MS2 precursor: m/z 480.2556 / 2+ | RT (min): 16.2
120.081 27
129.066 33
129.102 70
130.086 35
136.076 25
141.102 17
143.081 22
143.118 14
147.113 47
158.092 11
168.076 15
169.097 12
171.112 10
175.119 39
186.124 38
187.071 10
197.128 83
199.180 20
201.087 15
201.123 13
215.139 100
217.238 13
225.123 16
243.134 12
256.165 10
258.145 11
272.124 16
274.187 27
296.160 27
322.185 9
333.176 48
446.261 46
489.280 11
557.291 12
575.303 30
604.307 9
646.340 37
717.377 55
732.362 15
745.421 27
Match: EIAAELGEK (99%)
Modifications: none
Calculated monoisotopic mass: 958.4971 Da
From protein: Nucleolar protein 9 (Nop9, Q8BMC4)
Taxon: Mus musculus
Observed mass: 958.497 Da
Peak labels: y1-H2O = 129.102, y1-NH3 = 130.086, int AA = 143.081, int LG-CO = 143.118, y1 = 147.113, int LG = 171.112, int GE = 187.071, int AE = 201.087, a2 = 215.139, b2-H2O = 225.123, b2 = 243.134, int IAA = 256.165, y2-H2O = 258.145, int AAE = 272.124, b3-H2O = 296.160, y3 = 333.176, y4 = 446.261, y5-H2O = 557.291, y5 = 575.303, y6 = 646.340, y7 = 717.377

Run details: The material is from Mus musculus. Anti-HA magnetic bead immunoprecipitation from cell lysates, SDS elution, SDS-PAGE, digestion and labelling; EASY-nLC 1200 coupled to Q Exactive HF-X; searched with Proteome Discoverer 2.2. The digestion used trypsin. The peptide ions were fragmented by HCD.